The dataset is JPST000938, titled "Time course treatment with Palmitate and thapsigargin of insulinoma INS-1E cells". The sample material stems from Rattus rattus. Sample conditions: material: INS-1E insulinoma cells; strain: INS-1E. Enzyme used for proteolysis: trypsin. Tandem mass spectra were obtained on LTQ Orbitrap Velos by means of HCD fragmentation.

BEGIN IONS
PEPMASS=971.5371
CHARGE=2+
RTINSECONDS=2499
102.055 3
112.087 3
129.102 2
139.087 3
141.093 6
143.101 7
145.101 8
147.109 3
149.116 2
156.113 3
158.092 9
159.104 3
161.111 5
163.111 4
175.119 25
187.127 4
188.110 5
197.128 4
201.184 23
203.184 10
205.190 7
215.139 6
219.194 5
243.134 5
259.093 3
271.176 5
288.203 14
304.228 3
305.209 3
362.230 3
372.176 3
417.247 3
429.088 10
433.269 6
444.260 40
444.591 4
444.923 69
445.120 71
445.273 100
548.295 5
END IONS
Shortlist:
1. [iTRAQ8plex]-QDSSK[iTRAQ8plex]ELEELR	0.90
Modifications: an iTRAQ 8-plex tag on the N-terminus and an iTRAQ 8-plex tag on K5 | Formula: C68[13C]14H140N22[15N]2O29 | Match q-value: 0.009 | Protein match: Spliceosome associated factor 3, U4/U6 recycling protein (Sart3, D3ZAS8) | Residues: 453-463
Annotation:
Imm-E: 102.055
Imm-R-NH3: 112.087
y1-NH3+: 158.092
y1+: 175.119
y2-NH3+: 271.176
y2+: 288.203
intact tag: 305.209
y3+: 417.247
b1+: 433.269
b2+: 548.295